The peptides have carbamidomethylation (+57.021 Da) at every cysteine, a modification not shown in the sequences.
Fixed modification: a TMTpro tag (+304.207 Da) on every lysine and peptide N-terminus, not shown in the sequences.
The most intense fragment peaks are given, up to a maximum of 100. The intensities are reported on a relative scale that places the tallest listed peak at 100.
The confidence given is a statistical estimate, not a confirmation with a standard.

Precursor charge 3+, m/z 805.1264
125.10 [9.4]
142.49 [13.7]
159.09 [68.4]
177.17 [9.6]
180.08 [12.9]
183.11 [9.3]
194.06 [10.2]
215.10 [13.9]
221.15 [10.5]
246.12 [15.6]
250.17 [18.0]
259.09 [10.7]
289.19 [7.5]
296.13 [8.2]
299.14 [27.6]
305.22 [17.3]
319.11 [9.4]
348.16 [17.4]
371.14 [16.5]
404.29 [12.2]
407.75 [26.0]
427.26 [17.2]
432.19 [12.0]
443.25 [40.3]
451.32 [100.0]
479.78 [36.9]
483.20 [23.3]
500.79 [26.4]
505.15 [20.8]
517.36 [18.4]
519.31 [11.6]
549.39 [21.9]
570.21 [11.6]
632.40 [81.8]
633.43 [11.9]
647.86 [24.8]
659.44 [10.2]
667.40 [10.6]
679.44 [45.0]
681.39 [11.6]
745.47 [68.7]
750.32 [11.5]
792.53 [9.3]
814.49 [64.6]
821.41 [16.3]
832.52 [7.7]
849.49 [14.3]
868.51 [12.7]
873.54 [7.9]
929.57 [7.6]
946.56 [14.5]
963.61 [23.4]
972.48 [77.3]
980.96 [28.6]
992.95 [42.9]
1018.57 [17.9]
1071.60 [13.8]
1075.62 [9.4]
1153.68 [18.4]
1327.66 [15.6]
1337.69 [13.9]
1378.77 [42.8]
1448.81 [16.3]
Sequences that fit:
* VDIISWGCTITALEVK - 0.99
Chemical formula: C97[13C]14H183N21[15N]4O31S
Calculated monoisotopic mass: 2412.3584 Da
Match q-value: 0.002
Protein match: Galactose mutarotase (GALM, Q96C23)
Taxon: Homo sapiens
Annotation:
451.32 y1
679.44 y3
792.53 y4
404.29 b1
519.31 b2
632.40 b3
745.47 b4
832.52 b5
1018.57 b6
1075.62 b7
1378.77 y10-NH3
814.49 b5-H2O
319.11 internal-GCT
159.09 imm. W
305.22 cleaved tag

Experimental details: Derived from Homo sapiens. Experimental condition: run type: fraction series; material: spinal cord tissue; extract: high-pH reversed-phase peptide fraction; fraction: 24. The protease here was trypsin. Spectra were recorded on Orbitrap Astral using HCD fragmentation.